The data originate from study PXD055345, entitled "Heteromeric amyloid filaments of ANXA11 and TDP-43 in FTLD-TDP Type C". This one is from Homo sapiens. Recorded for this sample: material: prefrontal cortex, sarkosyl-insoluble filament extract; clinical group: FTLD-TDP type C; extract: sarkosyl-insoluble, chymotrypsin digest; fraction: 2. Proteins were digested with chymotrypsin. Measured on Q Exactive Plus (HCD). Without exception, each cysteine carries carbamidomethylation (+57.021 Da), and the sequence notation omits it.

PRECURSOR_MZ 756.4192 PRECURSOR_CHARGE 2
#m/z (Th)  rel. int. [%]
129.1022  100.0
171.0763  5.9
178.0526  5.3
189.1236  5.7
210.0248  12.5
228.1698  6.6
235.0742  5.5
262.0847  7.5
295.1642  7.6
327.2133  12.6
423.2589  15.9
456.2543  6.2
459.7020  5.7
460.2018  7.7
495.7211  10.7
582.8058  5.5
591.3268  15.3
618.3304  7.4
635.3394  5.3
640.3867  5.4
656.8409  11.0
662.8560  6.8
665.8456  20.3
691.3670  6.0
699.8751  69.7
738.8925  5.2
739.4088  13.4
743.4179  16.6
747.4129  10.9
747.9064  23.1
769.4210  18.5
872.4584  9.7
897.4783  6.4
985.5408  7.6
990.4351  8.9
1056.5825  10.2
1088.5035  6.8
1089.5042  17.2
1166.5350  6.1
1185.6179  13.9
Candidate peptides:
1. LGREALEQQRAAGL (confidence 99%)
Monoisotopic mass: 1510.8216 Da | Precursor mass error: +1.5 ppm | Share of listed intensity explained: 47% | Bonds covered: 9 of 13 | Precursor neutral mass: 1510.824 Da | Order not fixed by the main ion series: G2-R3, Q9-R10, G13-L14
Fragment ions: 189.1236 y2, 327.2133 b3, 456.2543 b4, 582.8058 b10-NH3 2+, 591.3268 b10 2+, 618.3304 b11-NH3 2+, 640.3867 b6, 662.8560 y12-NH3 2+, 691.3670 y13-NH3 2+, 699.8751 y13 2+, 743.4179 y7, 747.4129 p-H2O 2+, 747.9064 p-NH3 2+, 769.4210 b7, 872.4584 y8, 897.4783 b8, 985.5408 y9, 1056.5825 y10, 1185.6179 y11